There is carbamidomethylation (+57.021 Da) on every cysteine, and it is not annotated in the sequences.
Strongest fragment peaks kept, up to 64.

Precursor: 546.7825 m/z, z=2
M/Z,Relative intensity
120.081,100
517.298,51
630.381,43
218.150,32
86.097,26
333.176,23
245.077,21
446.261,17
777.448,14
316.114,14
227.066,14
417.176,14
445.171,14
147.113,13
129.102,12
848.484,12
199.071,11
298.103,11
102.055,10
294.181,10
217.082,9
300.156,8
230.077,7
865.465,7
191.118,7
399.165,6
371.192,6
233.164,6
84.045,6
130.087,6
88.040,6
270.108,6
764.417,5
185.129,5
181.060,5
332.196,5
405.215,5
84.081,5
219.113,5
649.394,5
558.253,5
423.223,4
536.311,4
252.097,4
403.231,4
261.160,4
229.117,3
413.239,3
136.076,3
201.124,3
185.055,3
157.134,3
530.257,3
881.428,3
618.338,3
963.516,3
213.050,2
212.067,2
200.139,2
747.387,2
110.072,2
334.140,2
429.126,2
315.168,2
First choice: EDAFLAIDAK, very high, 99%
Modified residues: none
Theoretical neutral mass: 1091.5499 Da
Backbone bonds with an ion: 9 of 9
Source protein: Protein phosphatase 1G (PPM1G, O15355)
Location: 95-104
Order not fixed by the main ion series: none
Fragment assignments:
147.113,y1
218.150,y2
333.176,y3
446.261,y4
517.298,y5
630.381,y6
777.448,y7
848.484,y8
963.516,y9
245.077,b2
316.114,b3
129.102,y1-H2O
130.087,y1-NH3
200.139,y2-H2O
201.124,y2-NH3
315.168,y3-H2O
227.066,b2-H2O
298.103,b3-H2O
445.171,b4-H2O
558.253,b5-H2O
102.055,a1
217.082,a2
157.134,internal LA-CO
185.129,internal LA
191.118,internal AF-CO
219.113,internal AF
229.117,internal ID
233.164,internal FL-CO
261.160,internal FL
300.156,internal AID
332.196,internal AFL
334.140,internal DAF
371.192,internal AIDA
403.231,internal AFLA
413.239,internal LAID
84.045,imm E-H2O
84.081,imm K-NH3
86.097,imm L/I
88.040,imm D
120.081,imm F

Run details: Organism of origin: Homo sapiens. Sample conditions: run type: fraction series; strain: Hep3B; material: cells; health: hepatocellular carcinoma; method: Q Exactive, data-dependent LC-MS/MS; fraction: fraction 20. Acquired with HCD fragmentation.